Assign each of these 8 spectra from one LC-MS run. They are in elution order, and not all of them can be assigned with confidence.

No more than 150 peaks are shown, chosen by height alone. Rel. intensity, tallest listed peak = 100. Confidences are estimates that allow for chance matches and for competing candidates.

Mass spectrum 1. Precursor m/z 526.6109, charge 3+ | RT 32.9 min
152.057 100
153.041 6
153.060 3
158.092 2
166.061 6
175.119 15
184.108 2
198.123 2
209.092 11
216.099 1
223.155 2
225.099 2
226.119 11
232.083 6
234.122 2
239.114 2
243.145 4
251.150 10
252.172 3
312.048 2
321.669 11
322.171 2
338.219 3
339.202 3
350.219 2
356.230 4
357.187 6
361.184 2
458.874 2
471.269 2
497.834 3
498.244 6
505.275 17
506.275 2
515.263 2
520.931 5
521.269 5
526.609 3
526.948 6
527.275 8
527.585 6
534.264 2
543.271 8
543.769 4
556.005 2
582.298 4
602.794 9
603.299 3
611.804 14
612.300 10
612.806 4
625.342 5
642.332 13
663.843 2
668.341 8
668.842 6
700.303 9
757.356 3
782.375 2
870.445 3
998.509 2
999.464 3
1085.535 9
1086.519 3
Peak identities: [(175.12, "y_1"), (505.28, "y_5"), (642.33, "y_6"), (321.67, "y_6^2"), (757.36, "y_7"), (870.45, "y_8"), (998.51, "y_9"), (1085.54, "y_10"), (543.27, "y_10^2"), (611.80, "y_11^2"), (668.34, "y_12^2"), (243.15, "b_2"), (356.23, "b_3"), (158.09, "y_1-NH3"), (534.26, "y_10-H2O^2"), (602.79, "y_11-H2O^2"), (226.12, "b_2-NH3"), (338.22, "b_3-H2O"), (339.20, "b_3-NH3"), (520.93, "precursor-NH3^3"), (526.61, "precursor^3"), (216.10, "int. SQ"), (223.16, "int. LH-CO"), (225.10, "int. HS"), (251.15, "int. LH"), (322.17, "y_6^2 13C"), (506.28, "y_5 13C"), (521.27, "precursor-NH3^3 13C"), (543.77, "y_10^2 13C"), (603.30, "y_11-H2O^2 13C"), (612.30, "y_11^2 13C"), (612.81, "y_11^2 13C2"), (668.84, "y_12^2 13C")]
Peptide: NKLHSQLDHGSVSR (prob. 99%)
Elemental formula: C65H108N24O22 | Protein match: Oxidoreductase, molybdopterin-binding protein (SPO2389, Q5LQU6) | Residues: 644-657 | Observed mass: 1576.811 Da | Order taken from the database: N1-K2, G10-S13
Likely co-fragmented peptide: REAPQAEVSDHGER, 3+, precursor 527.59. Ions: b_3 357.19, y_3 361.18, y_4 498.24, b_5 582.30, y_6 700.30, b_7 782.38

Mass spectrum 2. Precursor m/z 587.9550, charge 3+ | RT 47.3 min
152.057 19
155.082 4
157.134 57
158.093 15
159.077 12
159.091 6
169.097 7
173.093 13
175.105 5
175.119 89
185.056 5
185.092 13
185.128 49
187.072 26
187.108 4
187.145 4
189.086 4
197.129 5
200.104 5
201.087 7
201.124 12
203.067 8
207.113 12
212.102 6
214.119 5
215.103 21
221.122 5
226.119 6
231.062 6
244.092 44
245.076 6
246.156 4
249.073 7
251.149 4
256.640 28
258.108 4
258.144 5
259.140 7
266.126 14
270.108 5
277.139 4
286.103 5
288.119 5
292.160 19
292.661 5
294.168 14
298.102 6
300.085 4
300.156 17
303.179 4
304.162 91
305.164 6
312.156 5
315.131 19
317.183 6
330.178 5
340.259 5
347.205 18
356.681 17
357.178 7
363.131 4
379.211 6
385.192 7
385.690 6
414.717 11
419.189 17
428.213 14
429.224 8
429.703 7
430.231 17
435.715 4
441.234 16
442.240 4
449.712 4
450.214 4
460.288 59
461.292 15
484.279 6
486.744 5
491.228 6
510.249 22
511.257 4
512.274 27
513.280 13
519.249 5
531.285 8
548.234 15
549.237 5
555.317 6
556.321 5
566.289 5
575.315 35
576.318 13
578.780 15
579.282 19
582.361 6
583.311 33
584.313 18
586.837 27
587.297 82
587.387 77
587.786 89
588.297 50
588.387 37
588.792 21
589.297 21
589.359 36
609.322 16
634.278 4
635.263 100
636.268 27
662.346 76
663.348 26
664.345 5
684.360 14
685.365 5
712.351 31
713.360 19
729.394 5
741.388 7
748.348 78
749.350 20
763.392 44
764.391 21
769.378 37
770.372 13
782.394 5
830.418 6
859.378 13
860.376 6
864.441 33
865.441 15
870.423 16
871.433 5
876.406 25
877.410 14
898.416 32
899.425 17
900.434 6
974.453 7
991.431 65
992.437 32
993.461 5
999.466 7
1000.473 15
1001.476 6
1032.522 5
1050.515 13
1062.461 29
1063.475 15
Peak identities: [(175.12, "y_1"), (347.21, "y_3"), (460.29, "y_4"), (575.32, "y_5"), (662.35, "y_6"), (763.39, "y_7"), (864.44, "y_8"), (1050.52, "y_10"), (294.17, "b_2"), (441.23, "b_3"), (221.12, "b_3^2"), (512.27, "b_4"), (256.64, "b_4^2"), (583.31, "b_5"), (292.16, "b_5^2"), (712.35, "b_6"), (356.68, "b_6^2"), (769.38, "b_7"), (385.19, "b_7^2"), (898.42, "b_8"), (449.71, "b_8^2"), (999.47, "b_9"), (158.09, "y_1-NH3"), (259.14, "y_2-NH3"), (330.18, "y_3-NH3"), (277.14, "b_2-NH3"), (566.29, "b_5-NH3"), (491.23, "b_9-H2O^2"), (484.28, "a_4"), (555.32, "a_5"), (684.36, "a_6"), (870.42, "a_8"), (258.11, "int. AEG"), (270.11, "int. GET-H2O"), (288.12, "int. GET"), (292.66, "b_5^2 13C"), (385.69, "b_7^2 13C"), (442.24, "b_3 13C"), (450.21, "b_8^2 13C"), (461.29, "y_4 13C"), (513.28, "b_4 13C"), (576.32, "y_5 13C"), (584.31, "b_5 13C"), (663.35, "y_6 13C"), (685.37, "a_6 13C"), (713.36, "b_6 13C"), (764.39, "y_7 13C"), (865.44, "y_8 13C"), (871.43, "a_8 13C"), (899.43, "b_8 13C"), (900.43, "b_8 13C2")]
Peptide: RHFAAEGETTSDLATR (prob. 99%)
Elemental formula: C73H116N24O27 | Protein match: Beta-ketoacyl-[acyl-carrier-protein] synthase III (fabH, Q5LQJ5) | Residues: 44-59 | Observed mass: 1760.843 Da | Order taken from the database: R1-H2, A14-T15
Likely co-fragmented peptide: LADQLSEDER, 2+, precursor 588.28. Ions: b_2 185.13, b_3 300.16, y_2 304.16, y_3 419.19, b_4 428.21, y_4 548.23, y_5 635.26, y_6 748.35, y_7 876.41, y_8 991.43

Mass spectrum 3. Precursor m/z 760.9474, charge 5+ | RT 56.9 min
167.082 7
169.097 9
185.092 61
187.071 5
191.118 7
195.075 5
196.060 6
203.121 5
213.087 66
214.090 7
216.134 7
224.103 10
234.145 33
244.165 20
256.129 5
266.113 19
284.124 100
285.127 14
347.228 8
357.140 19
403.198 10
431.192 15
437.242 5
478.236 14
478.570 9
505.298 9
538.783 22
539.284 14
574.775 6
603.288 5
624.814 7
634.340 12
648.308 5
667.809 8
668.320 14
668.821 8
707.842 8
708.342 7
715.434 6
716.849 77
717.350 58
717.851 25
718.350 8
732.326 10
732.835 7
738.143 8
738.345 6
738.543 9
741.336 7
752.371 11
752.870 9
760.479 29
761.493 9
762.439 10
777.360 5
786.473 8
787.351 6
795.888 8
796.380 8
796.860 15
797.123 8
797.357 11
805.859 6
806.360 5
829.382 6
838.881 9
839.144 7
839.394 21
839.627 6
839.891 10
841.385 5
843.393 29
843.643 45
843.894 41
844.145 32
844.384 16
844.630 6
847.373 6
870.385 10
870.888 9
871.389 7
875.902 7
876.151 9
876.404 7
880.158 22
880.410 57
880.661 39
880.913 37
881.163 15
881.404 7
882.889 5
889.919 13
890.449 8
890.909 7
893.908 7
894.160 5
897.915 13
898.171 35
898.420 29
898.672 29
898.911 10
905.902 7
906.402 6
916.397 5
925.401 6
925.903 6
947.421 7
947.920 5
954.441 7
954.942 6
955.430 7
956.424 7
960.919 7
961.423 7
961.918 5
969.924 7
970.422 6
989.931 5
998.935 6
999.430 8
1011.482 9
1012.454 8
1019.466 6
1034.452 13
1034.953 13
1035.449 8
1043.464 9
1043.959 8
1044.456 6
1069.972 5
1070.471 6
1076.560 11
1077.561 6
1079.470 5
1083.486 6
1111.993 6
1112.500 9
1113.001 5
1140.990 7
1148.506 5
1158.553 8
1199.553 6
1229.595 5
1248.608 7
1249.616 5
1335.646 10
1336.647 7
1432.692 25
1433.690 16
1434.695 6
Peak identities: [(234.15, "y_2"), (347.23, "y_3"), (505.30, "y_5"), (634.34, "y_6"), (1076.56, "y_10"), (538.78, "y_10^2"), (1248.61, "y_12"), (624.81, "y_12^2"), (1335.65, "y_13"), (668.32, "y_13^2"), (1432.69, "y_14"), (716.85, "y_14^2"), (478.24, "y_14^3"), (752.37, "y_15^2"), (795.89, "y_16^2"), (839.39, "y_17^2"), (889.92, "y_18^2"), (954.44, "y_19^2"), (1083.49, "y_21^2"), (1111.99, "y_22^2"), (787.35, "y_23^3"), (213.09, "b_2"), (284.12, "b_3"), (431.19, "b_4"), (947.42, "b_18^2"), (216.13, "y_2-H2O"), (437.24, "y_8-NH3^2"), (707.84, "y_14-H2O^2"), (195.08, "b_2-H2O"), (266.11, "b_3-H2O"), (648.31, "b_13-NH3^2"), (1140.99, "b_22-NH3^2"), (185.09, "a_2"), (256.13, "a_3"), (403.20, "a_4"), (169.10, "int. PA"), (187.07, "int. GE"), (357.14, "int. PSGD"), (214.09, "b_2 13C"), (285.13, "b_3 13C"), (478.57, "y_14^3 13C"), (539.28, "y_10^2 13C"), (668.82, "y_13^2 13C"), (708.34, "y_14-H2O^2 13C"), (717.35, "y_14^2 13C"), (717.85, "y_14^2 13C2"), (718.35, "y_14^2 13C3"), (752.87, "y_15^2 13C"), (839.89, "y_17^2 13C"), (947.92, "b_18^2 13C"), (954.94, "y_19^2 13C"), (1077.56, "y_10 13C"), (1112.50, "y_22^2 13C"), (1113.00, "y_22^2 13C2"), (1249.62, "y_12 13C"), (1336.65, "y_13 13C"), (1433.69, "y_14 13C"), (1434.70, "y_14 13C2")]
Peptide: DPAFGENRPVTGAEHGEEETSSAPSGDGEQKESALSK (prob. 99%)
Elemental formula: C156H242N46O65 | Protein match: ATP-dependent Clp protease, ATP-binding subunit ClpA (clpA, Q5LNN4) | Residues: 147-183 | Observed mass: 3799.701 Da | Order taken from the database: D1-P2, G5-E14, G26-D27, G28-K31, S33-A34, S36-K37

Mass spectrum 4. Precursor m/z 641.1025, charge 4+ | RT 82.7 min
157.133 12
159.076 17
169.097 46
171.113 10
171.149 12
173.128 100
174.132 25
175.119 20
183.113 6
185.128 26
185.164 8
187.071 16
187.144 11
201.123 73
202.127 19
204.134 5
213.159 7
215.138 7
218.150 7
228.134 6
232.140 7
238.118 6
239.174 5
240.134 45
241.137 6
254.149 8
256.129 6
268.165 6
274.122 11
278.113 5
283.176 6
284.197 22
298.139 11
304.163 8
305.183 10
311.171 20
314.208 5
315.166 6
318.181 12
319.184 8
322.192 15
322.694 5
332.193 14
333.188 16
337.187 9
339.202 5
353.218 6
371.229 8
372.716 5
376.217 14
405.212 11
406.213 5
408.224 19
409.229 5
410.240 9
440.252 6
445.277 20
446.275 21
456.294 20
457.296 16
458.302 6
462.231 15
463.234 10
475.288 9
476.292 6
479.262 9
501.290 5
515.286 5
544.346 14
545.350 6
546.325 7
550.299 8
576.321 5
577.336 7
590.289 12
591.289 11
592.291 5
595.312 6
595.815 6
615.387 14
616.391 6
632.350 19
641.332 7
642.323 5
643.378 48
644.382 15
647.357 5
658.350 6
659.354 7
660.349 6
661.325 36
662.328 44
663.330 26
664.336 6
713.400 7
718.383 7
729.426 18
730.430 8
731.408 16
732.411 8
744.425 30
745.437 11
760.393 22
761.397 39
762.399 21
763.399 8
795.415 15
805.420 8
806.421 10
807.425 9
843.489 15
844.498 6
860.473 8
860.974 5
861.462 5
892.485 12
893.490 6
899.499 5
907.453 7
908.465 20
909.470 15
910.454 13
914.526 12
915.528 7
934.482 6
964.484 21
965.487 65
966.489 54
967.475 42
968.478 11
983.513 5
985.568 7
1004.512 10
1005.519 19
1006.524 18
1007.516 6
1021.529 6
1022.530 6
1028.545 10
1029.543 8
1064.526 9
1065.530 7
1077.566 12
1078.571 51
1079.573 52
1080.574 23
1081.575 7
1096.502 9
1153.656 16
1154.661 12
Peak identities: [(204.13, "y_2"), (305.18, "y_3"), (376.22, "y_4"), (475.29, "y_5"), (546.33, "y_6"), (643.38, "y_7"), (322.19, "y_7^2"), (744.43, "y_8"), (372.72, "y_8^2"), (843.49, "y_9"), (914.53, "y_10"), (985.57, "y_11"), (1153.66, "y_13"), (577.34, "y_13^2"), (185.13, "b_2"), (284.20, "b_3"), (983.51, "b_12-H2O"), (157.13, "a_2"), (322.69, "y_7^2 13C"), (476.29, "y_5 13C"), (644.38, "y_7 13C"), (844.50, "y_9 13C"), (915.53, "y_10 13C"), (1154.66, "y_13 13C")]
Peptide: LAVISGSASGASPAPAAPAAAVTPAVATGK (prob. 90%)
Elemental formula: C112H189N31O37 | Protein match: Dihydrolipoyllysine-residue succinyltransferase component of 2-oxoglutarate dehydrogenase complex (sucB, Q5LXC8) | Residues: 172-201 | Observed mass: 2560.381 Da | Order taken from the database: L1-A2, I4-A17, P18-A19, G29-K30
Likely co-fragmented peptide: VKFTPSAPAEYNAVLNAK, 3+, precursor 640.68. Ions: y_2 218.15, y_3 332.19, y_4 445.28, y_5 544.35, y_6 615.39, y_7 729.43, b_7 731.41, y_8 892.49, b_9 899.50, y_9 1021.53, b_10 1028.55

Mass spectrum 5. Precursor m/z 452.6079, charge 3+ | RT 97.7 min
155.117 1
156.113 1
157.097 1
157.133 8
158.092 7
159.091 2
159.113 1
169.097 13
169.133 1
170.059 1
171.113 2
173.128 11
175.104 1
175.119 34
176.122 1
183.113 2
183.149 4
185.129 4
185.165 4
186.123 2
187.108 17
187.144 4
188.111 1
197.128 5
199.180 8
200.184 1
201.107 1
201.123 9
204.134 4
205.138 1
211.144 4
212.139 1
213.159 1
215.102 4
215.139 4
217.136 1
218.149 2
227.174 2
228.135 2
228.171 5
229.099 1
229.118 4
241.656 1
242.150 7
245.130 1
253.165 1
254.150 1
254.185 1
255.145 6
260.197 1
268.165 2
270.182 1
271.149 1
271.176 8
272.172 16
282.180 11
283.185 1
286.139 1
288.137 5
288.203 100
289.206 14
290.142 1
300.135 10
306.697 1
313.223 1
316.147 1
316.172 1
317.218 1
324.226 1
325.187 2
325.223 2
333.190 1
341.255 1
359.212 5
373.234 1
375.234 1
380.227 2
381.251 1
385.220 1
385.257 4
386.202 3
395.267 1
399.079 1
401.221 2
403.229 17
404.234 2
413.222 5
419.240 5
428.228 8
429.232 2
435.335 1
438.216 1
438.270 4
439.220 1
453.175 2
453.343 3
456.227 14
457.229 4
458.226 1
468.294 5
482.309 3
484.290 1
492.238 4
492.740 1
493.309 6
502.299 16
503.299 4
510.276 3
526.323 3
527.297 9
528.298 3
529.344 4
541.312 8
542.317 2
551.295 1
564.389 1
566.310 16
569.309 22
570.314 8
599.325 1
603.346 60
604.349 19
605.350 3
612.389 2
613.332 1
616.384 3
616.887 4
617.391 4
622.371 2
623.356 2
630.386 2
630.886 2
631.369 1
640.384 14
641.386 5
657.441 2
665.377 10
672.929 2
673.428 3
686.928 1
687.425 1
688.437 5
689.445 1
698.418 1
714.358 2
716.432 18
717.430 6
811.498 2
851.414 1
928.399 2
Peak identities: [(175.12, "y_1"), (288.20, "y_2"), (403.23, "y_3"), (502.30, "y_4"), (603.35, "y_5"), (716.43, "y_6"), (228.17, "b_2"), (359.21, "b_3"), (527.30, "b_5"), (640.38, "b_6"), (158.09, "y_1-NH3"), (271.18, "y_2-NH3"), (385.22, "y_3-H2O"), (386.20, "y_3-NH3"), (484.29, "y_4-H2O"), (698.42, "y_6-H2O"), (811.50, "y_7-H2O"), (211.14, "b_2-NH3"), (510.28, "b_5-NH3"), (255.15, "b_5-H2O^2"), (622.37, "b_6-H2O"), (623.36, "b_6-NH3"), (468.29, "b_9-H2O^2"), (612.39, "a_6"), (157.13, "int. AI-CO"), (169.10, "int. PA"), (173.13, "int. TV-CO"), (183.11, "int. TV-H2O"), (185.13, "int. AI"), (187.11, "int. VD-CO"), (187.14, "int. IT-CO"), (197.13, "int. IT-H2O"), (199.18, "int. II-CO"), (201.11, "int. MP-CO"), (201.12, "int. TV"), (215.10, "int. VD"), (215.14, "int. IT"), (227.17, "int. II"), (229.10, "int. MP"), (229.12, "int. DL"), (282.18, "int. PAI"), (300.14, "int. MPA"), (395.27, "int. PAII"), (413.22, "int. MPAI"), (429.23, "int. ITVD"), (176.12, "y_1 13C"), (188.11, "int. VD-CO 13C"), (200.18, "int. II-CO 13C"), (283.19, "int. PAI 13C"), (289.21, "y_2 13C"), (404.23, "y_3 13C"), (503.30, "y_4 13C"), (528.30, "b_5 13C"), (604.35, "y_5 13C"), (605.35, "y_5 13C2"), (641.39, "b_6 13C"), (717.43, "y_6 13C")]
Peptide: VKMPAIITVDLR (prob. 99%)
Elemental formula: C61H110N16O16S | Protein match: Electron transfer flavoprotein subunit beta (etfB, Q5LVI1) | Residues: 172-183 | Observed mass: 1354.802 Da | Order taken from the database: V1-K2, P4-A5

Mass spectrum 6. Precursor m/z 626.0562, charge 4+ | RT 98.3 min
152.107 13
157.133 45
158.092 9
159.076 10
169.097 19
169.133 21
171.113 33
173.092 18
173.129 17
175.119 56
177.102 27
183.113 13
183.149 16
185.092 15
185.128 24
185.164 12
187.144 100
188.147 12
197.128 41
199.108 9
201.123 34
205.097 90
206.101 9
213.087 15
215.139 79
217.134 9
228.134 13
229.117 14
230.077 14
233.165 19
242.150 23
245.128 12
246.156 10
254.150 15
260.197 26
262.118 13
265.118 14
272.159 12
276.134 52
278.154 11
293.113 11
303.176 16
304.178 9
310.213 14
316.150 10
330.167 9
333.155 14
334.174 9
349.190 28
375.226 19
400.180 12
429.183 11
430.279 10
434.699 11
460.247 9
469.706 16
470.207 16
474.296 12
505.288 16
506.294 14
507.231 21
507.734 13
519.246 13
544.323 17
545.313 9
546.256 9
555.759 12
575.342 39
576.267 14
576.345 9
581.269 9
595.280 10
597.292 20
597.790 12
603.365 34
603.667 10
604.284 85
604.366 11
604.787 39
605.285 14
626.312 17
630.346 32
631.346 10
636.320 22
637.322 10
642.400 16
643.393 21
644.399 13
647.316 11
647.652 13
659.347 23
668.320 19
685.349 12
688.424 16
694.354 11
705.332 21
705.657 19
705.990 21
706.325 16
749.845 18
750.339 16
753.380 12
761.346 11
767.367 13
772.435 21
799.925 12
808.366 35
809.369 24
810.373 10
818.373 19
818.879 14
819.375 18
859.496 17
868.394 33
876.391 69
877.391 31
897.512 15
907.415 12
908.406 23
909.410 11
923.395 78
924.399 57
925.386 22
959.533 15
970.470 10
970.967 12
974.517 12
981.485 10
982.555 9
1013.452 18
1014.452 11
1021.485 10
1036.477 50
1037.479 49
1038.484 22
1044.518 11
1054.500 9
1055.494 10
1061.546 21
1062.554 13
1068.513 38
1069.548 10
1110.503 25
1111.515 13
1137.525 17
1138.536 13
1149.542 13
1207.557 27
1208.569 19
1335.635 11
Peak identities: [(175.12, "y_1"), (375.23, "y_6^2"), (970.47, "y_17^2"), (647.32, "y_17^3"), (334.17, "b_3"), (158.09, "y_1-NH3"), (859.50, "y_7-H2O"), (974.52, "y_8-H2O"), (647.65, "y_17^3 13C"), (970.97, "y_17^2 13C")]
Peptide: YGIEVGGEDGKQEFDQIASFRR (prob. 60%)
Observed mass: 2500.196 Da

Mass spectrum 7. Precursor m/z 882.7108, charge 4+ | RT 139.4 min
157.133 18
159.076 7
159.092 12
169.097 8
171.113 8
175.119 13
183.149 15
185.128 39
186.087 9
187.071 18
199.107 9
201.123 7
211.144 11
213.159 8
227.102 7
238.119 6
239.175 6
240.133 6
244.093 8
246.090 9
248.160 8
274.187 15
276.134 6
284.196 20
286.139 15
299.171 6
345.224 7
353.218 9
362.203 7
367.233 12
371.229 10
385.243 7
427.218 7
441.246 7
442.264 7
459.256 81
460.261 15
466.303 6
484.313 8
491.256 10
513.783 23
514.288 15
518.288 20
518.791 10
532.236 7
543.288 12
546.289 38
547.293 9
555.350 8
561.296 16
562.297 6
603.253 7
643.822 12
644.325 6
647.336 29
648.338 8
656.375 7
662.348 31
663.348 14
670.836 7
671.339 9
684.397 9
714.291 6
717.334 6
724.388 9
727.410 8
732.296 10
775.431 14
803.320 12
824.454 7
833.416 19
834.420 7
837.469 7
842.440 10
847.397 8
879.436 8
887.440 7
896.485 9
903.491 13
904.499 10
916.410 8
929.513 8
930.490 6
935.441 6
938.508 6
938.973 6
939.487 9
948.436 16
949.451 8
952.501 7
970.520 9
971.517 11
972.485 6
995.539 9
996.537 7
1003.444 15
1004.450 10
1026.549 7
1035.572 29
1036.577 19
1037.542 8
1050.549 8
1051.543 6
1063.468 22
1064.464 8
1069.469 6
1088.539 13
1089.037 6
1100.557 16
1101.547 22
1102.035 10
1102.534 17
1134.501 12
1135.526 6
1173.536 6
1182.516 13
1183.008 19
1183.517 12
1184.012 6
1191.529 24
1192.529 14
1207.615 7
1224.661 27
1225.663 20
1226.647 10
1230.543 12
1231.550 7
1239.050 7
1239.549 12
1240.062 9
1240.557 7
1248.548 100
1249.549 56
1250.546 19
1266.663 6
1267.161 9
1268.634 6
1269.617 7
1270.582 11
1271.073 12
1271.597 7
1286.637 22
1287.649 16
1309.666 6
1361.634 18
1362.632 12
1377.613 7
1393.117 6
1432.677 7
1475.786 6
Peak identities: [(248.16, "y_2"), (724.39, "y_6"), (837.47, "y_7"), (1035.57, "y_9"), (518.29, "y_9^2"), (185.13, "b_2"), (284.20, "b_3"), (647.34, "y_11-H2O^2"), (1100.56, "b_21-NH3^2"), (157.13, "a_2"), (518.79, "y_9^2 13C"), (1036.58, "y_9 13C")]
Peptide: LAVGYTLDELDNDITKVTPASFEPTIDYVVTK (prob. 60%)
Observed mass: 3526.814 Da
Likely co-fragmented peptide: IAVSLAEGTQMNAIGGADDWTSPGGTK, 3+, precursor 883.09. Ions: y_4 362.20, b_4 371.23, y_5 459.26, b_5 484.31, y_6 546.29, b_6 555.35, y_8 833.42, y_9 948.44, b_10 970.52, y_10 1063.47, y_11 1134.50, y_12 1191.53, y_13 1248.55, b_13 1286.64, y_14 1361.63

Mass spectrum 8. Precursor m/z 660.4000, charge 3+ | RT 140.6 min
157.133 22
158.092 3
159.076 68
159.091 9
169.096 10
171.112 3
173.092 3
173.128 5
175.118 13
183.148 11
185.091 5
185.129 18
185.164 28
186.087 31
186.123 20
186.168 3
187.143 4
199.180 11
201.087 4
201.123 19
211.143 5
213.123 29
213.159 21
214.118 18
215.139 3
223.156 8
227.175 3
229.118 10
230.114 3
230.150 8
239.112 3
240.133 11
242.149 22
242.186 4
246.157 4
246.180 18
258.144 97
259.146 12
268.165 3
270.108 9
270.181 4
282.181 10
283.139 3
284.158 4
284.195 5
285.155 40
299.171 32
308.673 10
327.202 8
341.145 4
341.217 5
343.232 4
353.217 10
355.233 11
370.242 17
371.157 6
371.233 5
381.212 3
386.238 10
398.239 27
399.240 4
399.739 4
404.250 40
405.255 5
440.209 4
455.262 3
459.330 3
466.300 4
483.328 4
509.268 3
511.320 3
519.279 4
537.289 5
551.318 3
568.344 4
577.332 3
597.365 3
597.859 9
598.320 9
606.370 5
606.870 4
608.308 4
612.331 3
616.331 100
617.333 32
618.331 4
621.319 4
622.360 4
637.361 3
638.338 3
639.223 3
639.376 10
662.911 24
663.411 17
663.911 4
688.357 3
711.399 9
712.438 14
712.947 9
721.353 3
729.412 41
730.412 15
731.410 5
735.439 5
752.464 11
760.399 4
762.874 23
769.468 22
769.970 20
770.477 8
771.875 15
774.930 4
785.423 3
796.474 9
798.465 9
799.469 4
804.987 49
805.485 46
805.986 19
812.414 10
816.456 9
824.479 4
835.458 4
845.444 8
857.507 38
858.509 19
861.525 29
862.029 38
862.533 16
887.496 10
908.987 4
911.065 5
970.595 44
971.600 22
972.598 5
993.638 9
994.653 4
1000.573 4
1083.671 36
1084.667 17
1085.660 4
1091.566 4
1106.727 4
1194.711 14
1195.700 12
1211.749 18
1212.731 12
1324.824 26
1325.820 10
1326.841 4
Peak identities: [(246.18, "y_2"), (404.25, "y_4"), (519.28, "y_5"), (616.33, "y_6"), (308.67, "y_6^2"), (729.41, "y_7"), (857.51, "y_8"), (970.60, "y_9"), (1083.67, "y_10"), (1211.75, "y_11"), (606.37, "y_11^2"), (1324.82, "y_12"), (662.91, "y_12^2"), (712.44, "y_13^2"), (769.47, "y_14^2"), (804.99, "y_15^2"), (861.53, "y_16^2"), (911.07, "y_17^2"), (159.08, "b_2"), (258.14, "b_3"), (371.23, "b_4"), (386.24, "y_4-H2O"), (598.32, "y_6-H2O"), (711.40, "y_7-H2O"), (1194.71, "y_11-NH3"), (597.37, "y_11-H2O^2"), (597.86, "y_11-NH3^2"), (796.47, "y_15-NH3^2"), (240.13, "b_3-H2O"), (353.22, "b_4-H2O"), (637.36, "b_7-H2O"), (638.34, "b_7-NH3"), (230.15, "a_3"), (343.23, "a_4"), (157.13, "int. LA-CO"), (158.09, "int. AN-CO"), (173.13, "int. TV-CO"), (183.15, "int. LP-CO"), (185.13, "int. LA"), (185.16, "int. VL-CO"), (186.09, "int. AN"), (186.12, "int. NV-CO"), (199.18, "int. LL-CO"), (201.12, "int. TV"), (211.14, "int. LP"), (213.16, "int. VL"), (214.12, "int. NV"), (227.18, "int. LL"), (242.15, "int. LQ"), (242.19, "int. LK"), (270.11, "int. PDG"), (270.18, "int. GVL"), (284.20, "int. VLA"), (285.16, "int. ANV"), (299.17, "int. LAN"), (327.20, "int. NVL"), (341.22, "int. VLQ"), (355.23, "int. LQL"), (371.16, "int. PDGT"), (398.24, "int. VLAN"), (455.26, "int. NVLQ"), (483.33, "int. QLLK"), (186.17, "int. VL-CO 13C"), (259.15, "b_3 13C"), (399.24, "int. VLAN 13C"), (405.26, "y_4 13C"), (606.87, "y_11^2 13C"), (617.33, "y_6 13C"), (663.41, "y_12^2 13C"), (663.91, "y_12^2 13C2"), (730.41, "y_7 13C"), (731.41, "y_7 13C2"), (769.97, "y_14^2 13C"), (770.48, "y_14^2 13C2"), (805.49, "y_15^2 13C"), (805.99, "y_15^2 13C2"), (858.51, "y_8 13C"), (862.03, "y_16^2 13C"), (862.53, "y_16^2 13C2"), (971.60, "y_9 13C"), (972.60, "y_9 13C2"), (1084.67, "y_10 13C"), (1325.82, "y_12 13C")]
Peptide: TGVLANVLQLLKLPDGTVK (prob. 99%)
Elemental formula: C90H159N23O26 | Protein match: Lon protease (lon, Q5LQ83) | Residues: 69-87 | Observed mass: 1978.178 Da | Order taken from the database: T1-G2, G16-T17, V18-K19

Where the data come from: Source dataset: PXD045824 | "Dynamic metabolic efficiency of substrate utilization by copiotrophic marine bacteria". The study covers Alteromonas macleodii and Ruegeria pomeroyi DSS-3. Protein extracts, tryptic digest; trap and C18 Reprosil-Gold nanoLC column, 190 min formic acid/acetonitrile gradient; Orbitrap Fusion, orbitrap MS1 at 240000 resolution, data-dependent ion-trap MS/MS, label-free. Recorded for this sample: strain: DSS-3; material: cells; medium: glucose + acetate. Digested with trypsin. The peptides were measured on Orbitrap Fusion.